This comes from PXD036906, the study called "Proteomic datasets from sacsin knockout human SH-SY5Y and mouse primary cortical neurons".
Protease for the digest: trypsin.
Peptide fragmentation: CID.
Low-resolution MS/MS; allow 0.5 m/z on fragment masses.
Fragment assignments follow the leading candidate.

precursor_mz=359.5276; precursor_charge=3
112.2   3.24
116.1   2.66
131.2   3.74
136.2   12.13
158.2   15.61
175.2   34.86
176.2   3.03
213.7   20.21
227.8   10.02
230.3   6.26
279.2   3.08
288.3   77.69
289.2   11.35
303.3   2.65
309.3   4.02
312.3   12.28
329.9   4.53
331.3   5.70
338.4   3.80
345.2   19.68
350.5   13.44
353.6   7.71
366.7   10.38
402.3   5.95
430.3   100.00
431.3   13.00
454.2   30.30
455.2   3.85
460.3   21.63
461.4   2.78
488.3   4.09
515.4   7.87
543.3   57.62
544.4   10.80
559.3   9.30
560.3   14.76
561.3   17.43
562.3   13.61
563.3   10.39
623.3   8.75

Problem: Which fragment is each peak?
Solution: y1 +R (175.2), y2 +I (288.3), y3 +G (345.2), y4 +D (460.3), y5 +Y (623.3), y5²⁺ (312.3), b2 +(tmt)-SH (454.2), b2²⁺ (227.8), b3²⁺ +Y (309.3), b4²⁺ +D (366.7), y1-NH3 (158.2), imm Y (136.2), b2 iso1 (455.2), y4 iso1 (461.4)

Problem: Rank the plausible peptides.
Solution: (tmt)-SHYDGIR
Reliability: very strong

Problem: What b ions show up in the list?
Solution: b2, b3 and b4.

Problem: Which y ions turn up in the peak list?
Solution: y1, y2, y3, y4 and y5.